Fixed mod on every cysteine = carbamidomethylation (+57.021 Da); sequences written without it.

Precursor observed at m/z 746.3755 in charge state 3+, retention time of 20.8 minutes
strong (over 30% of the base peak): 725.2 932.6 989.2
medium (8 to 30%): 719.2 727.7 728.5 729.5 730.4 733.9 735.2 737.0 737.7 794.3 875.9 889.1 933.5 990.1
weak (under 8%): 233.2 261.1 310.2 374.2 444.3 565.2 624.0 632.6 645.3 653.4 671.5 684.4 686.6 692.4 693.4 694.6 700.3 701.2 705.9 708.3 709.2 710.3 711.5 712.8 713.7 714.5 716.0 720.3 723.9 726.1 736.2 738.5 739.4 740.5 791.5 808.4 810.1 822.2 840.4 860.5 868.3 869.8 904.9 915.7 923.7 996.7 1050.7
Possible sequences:
#1 M[Oxidation]IISGTTAHFSSKDELQEVK | 90%
PTMs: oxidation on M1 | Formula: C96H157N25O34S | Bonds covered: 6 of 19 | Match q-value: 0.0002 | Species: Equus caballus | Precursor neutral mass: 2236.105 Da | Residues whose order the peaks leave open: M1-I2, G5-T6, T7-A8, H9-E18, V19-K20
Annotated peaks:
  233.2 a2
  261.1 b2
  374.2 b3
  723.9 y12²⁺
  728.5 y6-NH3
  729.5 y6-NH3+i
  737.7 b14-H2O²⁺
  791.5 b8
  810.1 y14²⁺
  889.1 y16²⁺
  932.6 y17²⁺
  989.2 y18²⁺
  996.7 b18²⁺

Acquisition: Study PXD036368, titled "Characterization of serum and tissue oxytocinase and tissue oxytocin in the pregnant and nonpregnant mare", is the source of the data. Biological source: Equus caballus. The study characterizes oxytocinase (LNPEP) and oxytocin (OXT) in mares across reproductive states and tissues. For LC-MS/MS, SDS-PAGE gel bands at the expected molecular weights of LNPEP (about 115-150 kDa) and OXT (about 10-17 kDa) were excised from equine tissue extracts to confirm protein identity. Digestion protease: trypsin. Note that the instrument was Orbitrap Fusion. Expect fragment mass errors of up to 0.5 m/z.